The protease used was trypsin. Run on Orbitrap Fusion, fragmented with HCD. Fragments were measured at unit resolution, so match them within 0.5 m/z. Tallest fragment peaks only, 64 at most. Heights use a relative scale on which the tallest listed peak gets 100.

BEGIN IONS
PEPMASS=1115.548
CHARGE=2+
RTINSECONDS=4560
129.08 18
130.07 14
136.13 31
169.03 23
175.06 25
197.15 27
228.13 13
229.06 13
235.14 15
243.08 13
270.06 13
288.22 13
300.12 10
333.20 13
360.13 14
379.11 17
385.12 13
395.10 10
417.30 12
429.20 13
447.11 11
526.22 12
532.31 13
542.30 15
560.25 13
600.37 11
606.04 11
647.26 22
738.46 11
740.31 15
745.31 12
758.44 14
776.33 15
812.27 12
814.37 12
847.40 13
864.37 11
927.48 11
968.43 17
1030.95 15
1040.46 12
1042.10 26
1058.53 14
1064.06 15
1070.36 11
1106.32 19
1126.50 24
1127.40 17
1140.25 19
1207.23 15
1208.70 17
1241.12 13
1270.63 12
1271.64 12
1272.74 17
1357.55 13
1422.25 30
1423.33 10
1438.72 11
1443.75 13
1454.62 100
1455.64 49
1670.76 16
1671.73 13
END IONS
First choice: PVYSLSEPSPDELAVNDELR
Estimated confidence: 99%
Mods: none; Calculated mass: 2229.0801 Da; Backbone bonds with an ion: 13 of 19; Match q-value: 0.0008; Termini: one end was not made by the enzyme
Peak annotations: 136.13 Imm-Y | 169.03 a2 | 175.06 y1 | 197.15 b2 | 270.06 y2-H2O | 288.22 y2 | 360.13 b3 | 417.30 y3 | 429.20 b4-H2O | 447.11 b4 | 532.31 y4 or a5 | 542.30 b5-H2O | 560.25 b5 | 647.26 b6 | 745.31 y6 | 776.33 b7 | 1040.46 y9-H2O | 1058.53 y9 | 1270.63 y11 | 1271.64 y11 13C | 1357.55 y12 | 1454.62 y13 | 1455.64 y13 13C | 1670.76 y15 | 1671.73 y15 13C